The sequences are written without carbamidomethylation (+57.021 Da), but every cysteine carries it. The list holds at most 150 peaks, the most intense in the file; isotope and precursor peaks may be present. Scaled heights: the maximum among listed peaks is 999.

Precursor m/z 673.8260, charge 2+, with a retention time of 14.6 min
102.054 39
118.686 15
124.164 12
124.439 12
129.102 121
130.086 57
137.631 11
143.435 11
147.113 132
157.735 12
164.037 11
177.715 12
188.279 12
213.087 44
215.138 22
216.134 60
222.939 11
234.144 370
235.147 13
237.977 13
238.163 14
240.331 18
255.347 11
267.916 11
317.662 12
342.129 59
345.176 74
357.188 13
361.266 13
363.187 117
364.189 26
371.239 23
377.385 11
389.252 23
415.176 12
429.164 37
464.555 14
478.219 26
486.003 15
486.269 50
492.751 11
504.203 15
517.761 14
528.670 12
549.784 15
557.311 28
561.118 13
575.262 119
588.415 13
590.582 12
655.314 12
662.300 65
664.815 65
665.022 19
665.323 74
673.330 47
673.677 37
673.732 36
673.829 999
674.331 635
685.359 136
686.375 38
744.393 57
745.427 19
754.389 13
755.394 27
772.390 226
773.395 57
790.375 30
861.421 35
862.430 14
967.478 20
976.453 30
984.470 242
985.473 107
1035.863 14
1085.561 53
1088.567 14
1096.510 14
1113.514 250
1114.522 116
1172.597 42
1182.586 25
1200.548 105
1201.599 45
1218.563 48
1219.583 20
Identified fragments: 147.113 is y1 | 234.144 is y2 | 363.187 is y3 | 478.219 is y4 | 575.262 is y5 | 662.300 is y6 | 215.138 is b2 | 371.239 is b3 | 486.269 is b4 | 685.359 is b6 | 772.390 is b7 | 984.470 is b9 | 1113.514 is b10 | 1200.548 is b11 | 129.102 is y1-H2O | 130.086 is y1-NH3 | 216.134 is y2-H2O | 345.176 is y3-H2O | 754.389 is b7-H2O | 744.393 is a7 | 664.815 is parent-H2O²⁺ | 665.323 is parent-NH3²⁺ | 673.829 is parent²⁺ | 213.087 is int. PD | 342.129 is int. PDE | 429.164 is int. SPDE | 102.054 is immonium E | 235.147 is y2 M+1 | 364.189 is y3 M+1 | 674.331 is parent²⁺ M+1 | 773.395 is b7 M+1 | 985.473 is b9 M+1 | 1114.522 is b10 M+1
Best hit: LTRDAQSPDESK
Certainty: 90%
Lower-ranked matches: none
Modifications: none | Chemical formula: C54H91N17O23 | Matched intensity: 81% | Bond coverage: 9 of 11 | From protein: Sister chromatid cohesion protein PDS5 homolog A (PDS5A, Q29RF7) | Location: 1059-1070 | Observed mass: 1345.637 Da | Order not fixed by the main ion series: L1-T2, A5-Q6

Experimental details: Biological source: Homo sapiens. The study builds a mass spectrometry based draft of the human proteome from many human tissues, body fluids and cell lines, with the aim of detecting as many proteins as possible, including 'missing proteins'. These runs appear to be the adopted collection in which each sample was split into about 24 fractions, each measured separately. The protease used was trypsin. Fragmentation by HCD.